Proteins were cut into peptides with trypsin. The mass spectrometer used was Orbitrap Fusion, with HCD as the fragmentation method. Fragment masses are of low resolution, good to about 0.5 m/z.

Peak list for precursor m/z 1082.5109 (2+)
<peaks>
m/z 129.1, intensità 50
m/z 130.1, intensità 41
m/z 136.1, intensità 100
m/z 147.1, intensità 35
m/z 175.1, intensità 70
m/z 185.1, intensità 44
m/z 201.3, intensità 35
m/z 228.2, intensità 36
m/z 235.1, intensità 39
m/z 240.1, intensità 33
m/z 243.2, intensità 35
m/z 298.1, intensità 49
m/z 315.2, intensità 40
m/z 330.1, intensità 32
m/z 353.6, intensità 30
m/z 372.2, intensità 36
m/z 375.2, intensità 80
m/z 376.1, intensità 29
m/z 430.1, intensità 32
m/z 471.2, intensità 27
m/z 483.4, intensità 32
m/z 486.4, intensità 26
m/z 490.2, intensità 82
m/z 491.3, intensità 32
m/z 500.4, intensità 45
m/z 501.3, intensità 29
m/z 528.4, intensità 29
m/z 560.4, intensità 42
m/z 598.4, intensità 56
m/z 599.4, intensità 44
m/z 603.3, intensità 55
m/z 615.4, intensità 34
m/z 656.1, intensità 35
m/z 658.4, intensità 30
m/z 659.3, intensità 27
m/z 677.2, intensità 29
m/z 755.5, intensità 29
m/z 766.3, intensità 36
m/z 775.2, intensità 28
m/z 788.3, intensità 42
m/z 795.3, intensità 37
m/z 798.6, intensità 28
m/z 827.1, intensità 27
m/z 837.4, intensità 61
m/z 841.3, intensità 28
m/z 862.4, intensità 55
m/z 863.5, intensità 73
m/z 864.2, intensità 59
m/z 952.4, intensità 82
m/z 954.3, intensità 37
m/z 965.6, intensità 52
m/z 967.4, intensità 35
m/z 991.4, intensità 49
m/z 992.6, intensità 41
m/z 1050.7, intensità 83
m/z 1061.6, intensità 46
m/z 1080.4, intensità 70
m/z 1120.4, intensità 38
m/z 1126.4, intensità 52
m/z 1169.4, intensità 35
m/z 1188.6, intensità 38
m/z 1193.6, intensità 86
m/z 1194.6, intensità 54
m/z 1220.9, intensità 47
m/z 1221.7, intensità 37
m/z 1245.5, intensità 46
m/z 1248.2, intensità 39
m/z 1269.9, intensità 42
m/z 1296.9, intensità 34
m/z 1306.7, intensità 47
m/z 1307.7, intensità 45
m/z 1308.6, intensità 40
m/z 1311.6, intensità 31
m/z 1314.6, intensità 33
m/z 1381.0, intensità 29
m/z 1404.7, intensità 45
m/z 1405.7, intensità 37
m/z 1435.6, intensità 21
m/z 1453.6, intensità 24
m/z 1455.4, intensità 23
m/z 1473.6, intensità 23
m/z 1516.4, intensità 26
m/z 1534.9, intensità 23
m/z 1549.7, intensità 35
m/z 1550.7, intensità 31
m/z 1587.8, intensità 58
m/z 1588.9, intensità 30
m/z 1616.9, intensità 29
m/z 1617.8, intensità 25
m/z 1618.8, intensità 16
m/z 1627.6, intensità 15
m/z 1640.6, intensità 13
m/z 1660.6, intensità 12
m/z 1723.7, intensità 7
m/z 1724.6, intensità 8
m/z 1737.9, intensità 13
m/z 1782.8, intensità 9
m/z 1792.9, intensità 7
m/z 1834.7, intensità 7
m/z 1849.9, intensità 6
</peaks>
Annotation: 136.1 Imm-Y, 1193.6 y10, 952.4 y8, 490.2 y4, 375.2 y3, 175.1 y1, 1080.4 y9, 837.4 y7, 603.3 y5, 1194.6 y10 M+1, 1306.7 y11, 1307.7 y11 M+1, 372.2 b4, 766.3 y6, 1549.7 y13, 491.3 y4 M+1, 1550.7 y13 M+1, 376.1 y3 M+1, 841.3 b8-NH3, 1792.9 y15
Possible peptides:
- GGEQNEDQLLQDAYLN(deam)SLR (prob. 95%)
Modified residues: deamidation on N16 | Molecular formula: C90H142N26O36 | Theoretical neutral mass: 2163.0080 Da | Precursor mass error: -0.4 ppm | Bonds covered: 12 of 18 | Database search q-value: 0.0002 | Order not fixed by the main ion series: G1-Q4, N5-E6, D7-Q8, S17-L18